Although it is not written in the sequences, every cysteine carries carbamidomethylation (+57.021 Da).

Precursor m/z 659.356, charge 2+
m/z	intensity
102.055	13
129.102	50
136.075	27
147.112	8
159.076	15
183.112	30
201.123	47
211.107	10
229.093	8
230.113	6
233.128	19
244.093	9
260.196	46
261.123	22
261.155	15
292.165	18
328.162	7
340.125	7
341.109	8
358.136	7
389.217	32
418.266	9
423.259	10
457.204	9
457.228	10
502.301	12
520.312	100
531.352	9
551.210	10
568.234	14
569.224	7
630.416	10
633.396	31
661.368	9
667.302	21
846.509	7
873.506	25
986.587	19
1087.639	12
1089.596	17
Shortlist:
1. EVENNVLPYKI [very high]
Elemental formula: C60H96N14O19 | Monoisotopic mass: 1316.6976 Da | Intensity explained: 67% | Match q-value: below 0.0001 | Organism: Schistosoma mansoni | Precursor neutral mass: 1316.697 Da
Matched peaks: [(260.196, "y2"), (423.259, "y3"), (520.312, "y4"), (633.396, "y5"), (846.509, "y7"), (1089.596, "y9"), (502.301, "y4-18"), (211.107, "b2-18"), (568.234, "b5-18"), (569.224, "b5-17"), (667.302, "b6-18"), (102.055, "a1"), (201.123, "a2"), (229.093, "int. NN"), (233.128, "int. PY-28"), (244.093, "int. EN"), (261.123, "int. PY"), (292.165, "int. YK"), (328.162, "int. NNV"), (340.125, "int. ENN-18"), (358.136, "int. ENN"), (389.217, "int. PYK"), (457.204, "int. VENN"), (136.075, "immonium Y")]
Likely interfering peptide: SAATLNEVITGIK (2+), giving y1 147.112, b2 159.076, b3 230.113, y4 418.266, y5 531.352, y6 630.416, y8 873.506, y9 986.587, y10 1087.639

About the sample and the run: In terms of species, the sample is from Schistosoma mansoni. Experimental condition: material: esophageal fragment of adult worm; time: adult, 45 days after mouse infection. Proteins were subjected to digestion with trypsin. Acquired on Q Exactive HF.